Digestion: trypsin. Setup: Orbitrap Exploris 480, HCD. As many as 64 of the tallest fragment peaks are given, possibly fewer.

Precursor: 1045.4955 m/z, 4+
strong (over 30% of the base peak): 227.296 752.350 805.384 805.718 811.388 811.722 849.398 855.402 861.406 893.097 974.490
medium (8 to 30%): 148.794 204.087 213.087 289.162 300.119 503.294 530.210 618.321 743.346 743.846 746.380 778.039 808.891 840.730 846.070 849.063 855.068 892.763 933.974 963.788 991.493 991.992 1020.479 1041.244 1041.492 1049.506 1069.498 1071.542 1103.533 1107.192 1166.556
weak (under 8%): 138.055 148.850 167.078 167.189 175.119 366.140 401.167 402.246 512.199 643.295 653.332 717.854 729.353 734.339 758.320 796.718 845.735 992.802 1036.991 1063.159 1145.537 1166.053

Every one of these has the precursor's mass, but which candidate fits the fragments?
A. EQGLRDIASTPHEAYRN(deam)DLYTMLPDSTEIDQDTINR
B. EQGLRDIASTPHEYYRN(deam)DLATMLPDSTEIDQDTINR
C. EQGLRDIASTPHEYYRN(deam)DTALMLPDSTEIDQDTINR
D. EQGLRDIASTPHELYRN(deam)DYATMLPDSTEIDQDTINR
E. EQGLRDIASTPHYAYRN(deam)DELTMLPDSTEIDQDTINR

D, which is EQGLRDIASTPHELYRN(deam)DYATMLPDSTEIDQDTINR. Counting the matched b and y ions gives 18 for A, 18 for B, 17 for C, 20 for D and 17 for E.

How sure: highly likely
Explained peaks: 175.119 (y1), 289.162 (y2), 300.119 (int(PDS)), 401.167 (int(PDST)), 402.246 (y3), 503.294 (y4), 530.210 (int(PDSTE)), 618.321 (y5), 643.295 (int(PDSTEI)), 653.332 (b12²⁺), 717.854 (b13²⁺), 729.353 (y6-NH3), 743.346 (y13-H2O²⁺), 743.846 (y13-H2O²⁺ isotope), 746.380 (y6), 752.350 (y13²⁺), 808.891 (y14²⁺), 811.388 (b21³⁺), 811.722 (b21³⁺ isotope), 855.068 (b22³⁺), 855.402 (b22³⁺ isotope), 861.406 (y7), 892.763 (b23³⁺), 893.097 (b23³⁺ isotope), 933.974 (b16²⁺), 974.490 (y8), 991.493 (b17²⁺), 991.992 (b17²⁺ isotope), 1041.244 (prec-NH3⁴⁺), 1041.492 (prec-NH3⁴⁺ isotope), 1071.542 (b10), 1103.533 (y9), 1166.053 (b20²⁺), 1166.556 (b20²⁺ isotope)